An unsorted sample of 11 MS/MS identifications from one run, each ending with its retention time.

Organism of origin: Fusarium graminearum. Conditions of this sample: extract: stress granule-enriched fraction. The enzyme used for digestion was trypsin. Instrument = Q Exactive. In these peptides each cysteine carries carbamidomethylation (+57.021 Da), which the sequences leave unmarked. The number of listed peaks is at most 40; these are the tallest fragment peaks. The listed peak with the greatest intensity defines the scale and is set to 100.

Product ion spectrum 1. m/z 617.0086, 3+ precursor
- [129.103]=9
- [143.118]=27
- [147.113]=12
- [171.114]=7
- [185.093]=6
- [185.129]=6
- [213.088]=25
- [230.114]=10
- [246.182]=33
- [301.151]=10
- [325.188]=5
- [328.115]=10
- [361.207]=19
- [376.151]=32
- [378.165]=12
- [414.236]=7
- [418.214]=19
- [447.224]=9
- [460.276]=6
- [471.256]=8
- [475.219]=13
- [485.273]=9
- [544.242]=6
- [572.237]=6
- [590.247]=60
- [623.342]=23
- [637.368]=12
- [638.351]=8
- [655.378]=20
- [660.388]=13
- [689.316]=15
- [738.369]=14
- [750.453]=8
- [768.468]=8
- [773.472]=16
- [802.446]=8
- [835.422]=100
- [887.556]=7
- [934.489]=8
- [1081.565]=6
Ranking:
1. GITQALAIFVPDYVDVK (confidence 99%)
What each peak is:
y1-H2O	129.103
a2	143.118
y1	147.113
b2	171.114
internal-PD-CO	185.093
internal-AL	185.129
internal-PD	213.088
internal-TQ	230.114
y2	246.182
internal-TQA	301.151
y3	361.207
internal-PDY	376.151
internal-DYV	378.165
internal-ITQA	414.236
y7++	418.214
y4	460.276
b5	471.256
internal-VPDY	475.219
internal-PDYVD	590.247
y5	623.342
b7-H2O	637.368
b7-NH3	638.351
b7	655.378
internal-PDYVDV	689.316
y6	738.369
b8-H2O	750.453
b8	768.468
y7	835.422
y8	934.489
y9	1081.565
Recorded at 69.8 min

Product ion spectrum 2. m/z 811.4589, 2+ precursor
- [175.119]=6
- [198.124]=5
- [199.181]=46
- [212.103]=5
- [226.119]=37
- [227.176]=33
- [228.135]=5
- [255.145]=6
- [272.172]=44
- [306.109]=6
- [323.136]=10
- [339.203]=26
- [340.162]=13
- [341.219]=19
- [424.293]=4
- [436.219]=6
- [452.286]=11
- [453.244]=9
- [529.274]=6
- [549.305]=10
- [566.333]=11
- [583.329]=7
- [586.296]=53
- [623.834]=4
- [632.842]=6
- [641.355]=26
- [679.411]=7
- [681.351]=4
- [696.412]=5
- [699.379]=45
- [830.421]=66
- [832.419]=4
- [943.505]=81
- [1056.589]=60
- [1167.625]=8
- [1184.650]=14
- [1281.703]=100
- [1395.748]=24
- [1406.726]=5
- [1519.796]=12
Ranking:
1. LINPQLLMLGQEPR (confidence 99%)
What each peak is:
y1	175.119
internal-PQ-CO	198.124
a2	199.181
internal-NP	212.103
internal-PQ	226.119
b2	227.176
internal-IN	228.135
y2-NH3	255.145
y2	272.172
internal-PQL	339.203
internal-NPQ	340.162
b3	341.219
internal-PQLL	452.286
internal-INPQ	453.244
y4	529.274
b5-NH3	549.305
b5	566.333
internal-PQLLM	583.329
y5	586.296
y11-NH3++	632.842
y11++	641.355
b6	679.411
internal-PQLLML	696.412
y6	699.379
y7	830.421
y8	943.505
y9	1056.589
y10-NH3	1167.625
y10	1184.650
y11	1281.703
y12	1395.748
Recorded at 56.2 min

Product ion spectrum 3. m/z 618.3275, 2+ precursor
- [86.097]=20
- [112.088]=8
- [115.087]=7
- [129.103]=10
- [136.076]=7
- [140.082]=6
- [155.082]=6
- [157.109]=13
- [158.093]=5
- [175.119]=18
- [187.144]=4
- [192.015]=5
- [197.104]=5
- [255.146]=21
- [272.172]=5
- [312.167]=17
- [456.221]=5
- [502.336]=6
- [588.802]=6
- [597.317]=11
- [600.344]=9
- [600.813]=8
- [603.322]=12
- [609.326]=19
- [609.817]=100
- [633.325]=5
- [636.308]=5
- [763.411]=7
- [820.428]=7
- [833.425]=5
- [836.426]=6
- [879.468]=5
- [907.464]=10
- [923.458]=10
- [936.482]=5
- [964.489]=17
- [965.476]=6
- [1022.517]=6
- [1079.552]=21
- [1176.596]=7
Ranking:
1. RGVSSLYGSGPR (confidence 99%)
What each peak is:
imm(L/I)	86.097
imm(R-NH3)	112.088
imm(Y)	136.076
internal-GP	155.082
y1-H2O	157.109
y1-NH3	158.093
y1	175.119
b2-NH3	197.104
y2-NH3	255.146
y2	272.172
y3-NH3	312.167
y5-NH3	456.221
b6	600.344
prec-H2O++	609.326
prec-NH3++	609.817
y6	636.308
b7	763.411
b8	820.428
y8	836.426
a9	879.468
b9	907.464
y9	923.458
b10	964.489
y10	1022.517
y11	1079.552
Recorded at 22.9 min

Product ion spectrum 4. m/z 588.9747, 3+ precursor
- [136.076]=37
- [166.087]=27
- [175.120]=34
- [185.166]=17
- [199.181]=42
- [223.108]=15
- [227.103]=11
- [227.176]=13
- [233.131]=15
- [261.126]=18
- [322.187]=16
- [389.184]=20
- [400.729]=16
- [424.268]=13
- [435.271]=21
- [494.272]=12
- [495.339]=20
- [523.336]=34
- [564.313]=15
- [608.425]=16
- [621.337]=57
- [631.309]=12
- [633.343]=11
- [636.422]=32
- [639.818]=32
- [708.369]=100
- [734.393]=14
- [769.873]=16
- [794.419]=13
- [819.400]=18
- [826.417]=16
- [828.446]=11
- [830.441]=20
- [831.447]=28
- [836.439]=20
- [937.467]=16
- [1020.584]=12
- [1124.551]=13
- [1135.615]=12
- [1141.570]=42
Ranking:
1. ILM(+15.99)LHGFTQSGELFR (confidence 99%)
What each peak is:
y1	175.120
a2	199.181
b2	227.176
internal-LM(+15.99)-CO	233.131
internal-LM(+15.99)	261.126
y2	322.187
y3	435.271
y4	564.313
y5	621.337
y11-NH3++	631.309
y11++	639.818
y6	708.369
y13++	769.873
y14-CH4SO++	794.419
y7-NH3	819.400
y14++	826.417
b7	828.446
y7	836.439
y8	937.467
y10-NH3	1124.551
y10	1141.570
Recorded at 50.4 min

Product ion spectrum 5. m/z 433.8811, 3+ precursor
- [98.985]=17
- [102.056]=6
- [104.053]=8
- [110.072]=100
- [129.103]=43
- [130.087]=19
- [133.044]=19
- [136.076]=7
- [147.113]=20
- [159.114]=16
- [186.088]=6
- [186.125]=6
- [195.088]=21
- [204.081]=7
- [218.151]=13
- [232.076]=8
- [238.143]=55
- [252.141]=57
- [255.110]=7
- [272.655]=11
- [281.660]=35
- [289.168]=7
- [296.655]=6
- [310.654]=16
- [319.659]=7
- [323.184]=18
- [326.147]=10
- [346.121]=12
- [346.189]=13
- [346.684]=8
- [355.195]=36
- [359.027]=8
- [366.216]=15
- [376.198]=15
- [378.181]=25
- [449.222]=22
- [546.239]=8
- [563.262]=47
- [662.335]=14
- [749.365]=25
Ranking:
1. HGKPMSVNACAK (confidence 99%)
What each peak is:
imm(M)	104.053
imm(H)	110.072
y1-H2O	129.103
y1-NH3	130.087
imm(C(cam))	133.044
y1	147.113
internal-NA	186.088
internal-GK	186.125
b2	195.088
internal-AC-CO	204.081
y2	218.151
internal-AC	232.076
b6-H2O++	310.654
b6++	319.659
b3	323.184
internal-NAC	346.121
y3	378.181
y4	449.222
y5-NH3	546.239
y5	563.262
y6	662.335
y7	749.365
Recorded at 11.4 min

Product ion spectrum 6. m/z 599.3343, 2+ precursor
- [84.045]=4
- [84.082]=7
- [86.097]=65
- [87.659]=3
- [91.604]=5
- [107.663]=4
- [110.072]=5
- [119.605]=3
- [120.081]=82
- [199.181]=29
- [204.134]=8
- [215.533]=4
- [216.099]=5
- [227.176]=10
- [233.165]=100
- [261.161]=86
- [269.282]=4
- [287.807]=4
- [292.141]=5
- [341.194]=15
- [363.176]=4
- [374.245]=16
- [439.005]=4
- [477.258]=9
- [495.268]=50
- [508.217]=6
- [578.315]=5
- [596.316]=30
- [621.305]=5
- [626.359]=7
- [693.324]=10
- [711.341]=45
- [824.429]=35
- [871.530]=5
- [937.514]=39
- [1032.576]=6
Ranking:
1. FLLIDTPGHGK (confidence 99%)
What each peak is:
imm(K-NH3)	84.082
imm(L/I)	86.097
imm(H)	110.072
imm(F)	120.081
internal-LL-CO	199.181
y2	204.134
internal-LL	227.176
a2	233.165
b2	261.161
internal-PGH	292.141
y3	341.194
b3	374.245
y5	495.268
y6	596.316
y7	711.341
y8	824.429
y9	937.514
y10-H2O	1032.576
Recorded at 40.3 min

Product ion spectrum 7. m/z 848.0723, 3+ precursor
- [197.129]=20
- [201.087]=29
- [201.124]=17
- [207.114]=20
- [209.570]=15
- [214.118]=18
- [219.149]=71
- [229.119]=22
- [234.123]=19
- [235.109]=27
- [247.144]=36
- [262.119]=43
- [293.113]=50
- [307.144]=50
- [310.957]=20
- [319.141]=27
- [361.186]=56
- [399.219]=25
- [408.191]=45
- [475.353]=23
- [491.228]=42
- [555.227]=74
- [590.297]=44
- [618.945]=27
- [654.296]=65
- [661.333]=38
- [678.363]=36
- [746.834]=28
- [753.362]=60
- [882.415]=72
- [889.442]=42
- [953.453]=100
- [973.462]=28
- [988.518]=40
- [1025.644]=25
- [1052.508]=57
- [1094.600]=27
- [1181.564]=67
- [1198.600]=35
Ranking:
1. FVNFGISNFTAYEVAEVVM(+15.99)TCK (confidence 99%)
What each peak is:
internal-AE	201.087
internal-IS	201.124
internal-AY-CO	207.114
internal-VN	214.118
a2	219.149
internal-EV	229.119
internal-NF-CO	234.123
internal-AY	235.109
b2	247.144
internal-NF	262.119
internal-YE	293.113
y2	307.144
y5-NH3++	319.141
b3	361.186
y3	408.191
b4-NH3	491.228
y4	555.227
y5-CH4SO	590.297
y5	654.296
b6-NH3	661.333
b6	678.363
y6	753.362
y7	882.415
y8-CH4SO	889.442
y8	953.453
y9-CH4SO	988.518
y9	1052.508
y10	1181.564
b11	1198.600
Recorded at 68.4 min

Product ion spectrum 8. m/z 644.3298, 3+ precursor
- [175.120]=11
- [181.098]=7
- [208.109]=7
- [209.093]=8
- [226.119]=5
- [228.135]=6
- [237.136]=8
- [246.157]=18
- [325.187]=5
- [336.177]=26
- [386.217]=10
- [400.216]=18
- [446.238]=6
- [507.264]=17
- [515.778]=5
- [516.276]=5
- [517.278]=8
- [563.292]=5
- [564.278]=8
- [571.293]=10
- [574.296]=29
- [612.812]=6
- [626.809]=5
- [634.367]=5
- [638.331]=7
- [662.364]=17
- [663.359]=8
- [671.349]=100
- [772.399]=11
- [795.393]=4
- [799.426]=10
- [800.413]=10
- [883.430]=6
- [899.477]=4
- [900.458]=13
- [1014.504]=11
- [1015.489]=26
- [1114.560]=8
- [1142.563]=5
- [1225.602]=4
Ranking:
1. QPVQQVHVDQTPGAAEAR (confidence 99%)
What each peak is:
y1	175.120
b2-H2O	208.109
b2-NH3	209.093
b2	226.119
internal-VQ	228.135
internal-VH	237.136
y2	246.157
b3	325.187
y7++	336.177
b7-H2O++	400.216
y4	446.238
b9-H2O++	507.264
b9++	516.276
y5	517.278
b5-H2O	563.292
b5-NH3	564.278
b10-H2O++	571.293
y6	574.296
prec-H2O+++	638.331
b6-H2O	662.364
y7	671.349
y8	772.399
y15-NH3++	795.393
b7-H2O	799.426
b7-NH3	800.413
y9-NH3	883.430
b8-NH3	899.477
y9	900.458
b9-NH3	1014.504
y10	1015.489
y11	1114.560
b10-NH3	1142.563
Recorded at 23.5 min

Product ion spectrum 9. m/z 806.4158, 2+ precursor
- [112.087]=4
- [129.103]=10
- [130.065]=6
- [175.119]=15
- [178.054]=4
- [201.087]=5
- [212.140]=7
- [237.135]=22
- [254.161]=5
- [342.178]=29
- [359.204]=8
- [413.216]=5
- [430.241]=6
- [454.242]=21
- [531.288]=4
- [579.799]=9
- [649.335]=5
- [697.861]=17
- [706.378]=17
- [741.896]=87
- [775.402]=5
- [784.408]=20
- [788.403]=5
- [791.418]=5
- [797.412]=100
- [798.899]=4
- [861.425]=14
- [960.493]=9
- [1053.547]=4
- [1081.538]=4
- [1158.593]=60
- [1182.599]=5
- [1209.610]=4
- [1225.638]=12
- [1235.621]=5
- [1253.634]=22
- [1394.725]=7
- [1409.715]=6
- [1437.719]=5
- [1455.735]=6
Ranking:
1. EAPRPTVGSWTAPSR (confidence 99%)
What each peak is:
imm(R-NH3)	112.087
y1	175.119
b2	201.087
internal-PR	254.161
y3-NH3	342.178
y3	359.204
y4-NH3	413.216
y4	430.241
b4	454.242
y5	531.288
y11++	579.799
y12-NH3++	649.335
y13-NH3++	697.861
y13++	706.378
y14++	741.896
prec-H2O++	797.412
y8	861.425
y9	960.493
a10	1053.547
b10	1081.538
y11	1158.593
b11	1182.599
a12	1225.638
b12-H2O	1235.621
b12	1253.634
y13-NH3	1394.725
a14	1409.715
b14	1437.719
Recorded at 30.7 min

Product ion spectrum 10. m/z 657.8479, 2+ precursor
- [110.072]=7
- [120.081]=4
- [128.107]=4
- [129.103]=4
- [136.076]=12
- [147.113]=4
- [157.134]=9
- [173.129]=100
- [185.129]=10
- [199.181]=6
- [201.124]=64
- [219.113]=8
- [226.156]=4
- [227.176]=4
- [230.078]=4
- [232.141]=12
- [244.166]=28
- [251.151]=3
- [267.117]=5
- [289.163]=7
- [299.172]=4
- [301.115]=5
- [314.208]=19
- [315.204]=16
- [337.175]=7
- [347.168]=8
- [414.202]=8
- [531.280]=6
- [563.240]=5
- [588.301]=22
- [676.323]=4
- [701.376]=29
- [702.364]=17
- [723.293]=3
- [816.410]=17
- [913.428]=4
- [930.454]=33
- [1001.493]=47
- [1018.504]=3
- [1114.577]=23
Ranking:
1. SIIANDLGSEAPK (confidence 99%)
What each peak is:
y1-H2O	129.103
y1	147.113
internal-IA-CO	157.134
a2	173.129
internal-IA	185.129
internal-II-CO	199.181
b2	201.124
y2-H2O	226.156
internal-II	227.176
internal-ND	230.078
y2	244.166
internal-IAN	299.172
internal-AND	301.115
b3	314.208
y3	315.204
internal-IAND	414.202
y5	531.280
y6	588.301
y7	701.376
y8	816.410
y9-NH3	913.428
y9	930.454
y10	1001.493
y11	1114.577
Recorded at 35.0 min

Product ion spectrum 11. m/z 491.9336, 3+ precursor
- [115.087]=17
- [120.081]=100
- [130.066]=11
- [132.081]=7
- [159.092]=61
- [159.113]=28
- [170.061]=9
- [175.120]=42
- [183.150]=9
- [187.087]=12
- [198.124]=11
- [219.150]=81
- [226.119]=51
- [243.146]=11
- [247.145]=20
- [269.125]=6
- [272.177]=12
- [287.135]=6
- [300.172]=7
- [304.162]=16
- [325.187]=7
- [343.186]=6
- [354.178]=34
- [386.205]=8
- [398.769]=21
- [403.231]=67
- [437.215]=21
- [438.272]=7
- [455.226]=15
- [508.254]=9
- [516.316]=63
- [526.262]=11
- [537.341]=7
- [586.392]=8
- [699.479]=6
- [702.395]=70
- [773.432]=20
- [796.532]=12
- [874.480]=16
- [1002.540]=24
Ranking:
1. FVPQQTAWIVER (confidence 99%)
What each peak is:
imm(F)	120.081
imm(W)	159.092
y1	175.120
internal-PQ-CO	198.124
a2	219.150
internal-PQ	226.119
b2	247.145
internal-WI-CO	272.177
y2-NH3	287.135
internal-WI	300.172
y2	304.162
internal-VPQ	325.187
y5-NH3++	343.186
internal-PQQ	354.178
y3-NH3	386.205
y3	403.231
b4-NH3	455.226
y4	516.316
internal-PQQTA	526.262
y5	702.395
y6	773.432
y7	874.480
y8	1002.540
Recorded at 46.1 min